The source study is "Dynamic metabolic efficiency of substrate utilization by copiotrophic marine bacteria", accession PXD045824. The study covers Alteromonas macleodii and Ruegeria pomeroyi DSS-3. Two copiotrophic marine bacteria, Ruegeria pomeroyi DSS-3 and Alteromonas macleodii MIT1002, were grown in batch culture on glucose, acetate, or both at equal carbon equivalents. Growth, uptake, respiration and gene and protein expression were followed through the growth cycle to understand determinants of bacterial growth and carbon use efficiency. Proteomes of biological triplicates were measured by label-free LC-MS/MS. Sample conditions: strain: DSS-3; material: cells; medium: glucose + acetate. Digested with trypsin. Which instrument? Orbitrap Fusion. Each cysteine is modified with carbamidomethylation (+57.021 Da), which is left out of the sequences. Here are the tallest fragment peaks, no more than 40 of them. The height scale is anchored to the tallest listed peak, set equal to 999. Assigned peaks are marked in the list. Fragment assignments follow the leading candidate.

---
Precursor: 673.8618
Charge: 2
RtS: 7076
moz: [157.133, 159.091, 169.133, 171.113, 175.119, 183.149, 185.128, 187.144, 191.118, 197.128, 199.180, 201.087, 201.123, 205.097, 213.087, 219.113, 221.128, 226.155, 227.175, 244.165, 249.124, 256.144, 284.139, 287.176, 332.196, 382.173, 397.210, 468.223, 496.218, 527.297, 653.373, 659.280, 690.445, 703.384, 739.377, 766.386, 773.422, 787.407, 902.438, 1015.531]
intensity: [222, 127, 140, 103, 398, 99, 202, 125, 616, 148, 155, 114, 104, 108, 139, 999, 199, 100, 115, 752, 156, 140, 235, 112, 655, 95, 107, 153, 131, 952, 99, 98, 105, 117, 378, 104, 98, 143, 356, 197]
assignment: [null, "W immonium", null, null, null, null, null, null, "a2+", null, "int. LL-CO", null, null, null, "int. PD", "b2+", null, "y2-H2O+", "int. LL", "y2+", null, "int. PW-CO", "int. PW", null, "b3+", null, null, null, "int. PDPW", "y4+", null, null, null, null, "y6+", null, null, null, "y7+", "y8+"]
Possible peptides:
1. AFLLYPDPWPK [confident]
Modifications: none
Calculated mass: 1345.7071 Da
Protein: tRNA (guanine-N(7)-)-methyltransferase (trmB, Q5LLK8)
Protein positions: 135-145
Observed mass: 1345.709 Da
Residues the ladder does not order: A1-F2, P6-D7, P8-W9, P10-K11